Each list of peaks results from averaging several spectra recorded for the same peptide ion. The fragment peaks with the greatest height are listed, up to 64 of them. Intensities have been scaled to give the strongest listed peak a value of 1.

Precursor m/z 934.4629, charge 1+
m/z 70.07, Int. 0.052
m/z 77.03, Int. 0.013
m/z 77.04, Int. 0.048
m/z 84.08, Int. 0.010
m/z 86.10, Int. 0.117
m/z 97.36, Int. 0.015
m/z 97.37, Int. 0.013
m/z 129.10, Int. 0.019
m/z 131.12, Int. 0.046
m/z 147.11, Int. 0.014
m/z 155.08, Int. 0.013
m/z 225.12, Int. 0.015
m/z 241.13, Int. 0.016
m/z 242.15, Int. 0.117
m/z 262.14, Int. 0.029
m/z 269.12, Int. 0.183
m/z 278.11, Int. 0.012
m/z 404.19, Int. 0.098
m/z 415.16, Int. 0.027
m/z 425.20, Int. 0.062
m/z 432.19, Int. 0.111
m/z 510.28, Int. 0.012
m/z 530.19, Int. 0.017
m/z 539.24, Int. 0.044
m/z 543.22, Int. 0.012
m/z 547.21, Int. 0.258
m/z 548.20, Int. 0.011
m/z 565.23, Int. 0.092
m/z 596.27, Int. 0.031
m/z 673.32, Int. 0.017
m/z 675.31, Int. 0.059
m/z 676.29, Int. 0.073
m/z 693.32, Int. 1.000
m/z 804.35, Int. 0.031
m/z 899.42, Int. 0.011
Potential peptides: {"LQPGNYDK": 0.99}
Mods: none
Matched intensity: 84%
Backbone bonds with an ion: 6 of 7
Protein's organism: Escherichia coli
Ion assignments: y1 (147.11); y2 (262.14); y3 (425.20); y4 (539.24); y5 (596.27); y6 (693.32); b2 (242.15); b6 (673.32); y1-H2O (129.10); y6-H2O (675.31); y6-NH3 (676.29); y7-NH3 (804.35); int PG (155.08); int PGN (269.12); int NY (278.11); int PGNY (432.19); int PGNYD (547.21); immonium P (70.07); immonium K-NH3 (84.08); immonium L/I (86.10)

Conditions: The sample was sourced from Escherichia coli. The peptide ions were fragmented by HCD.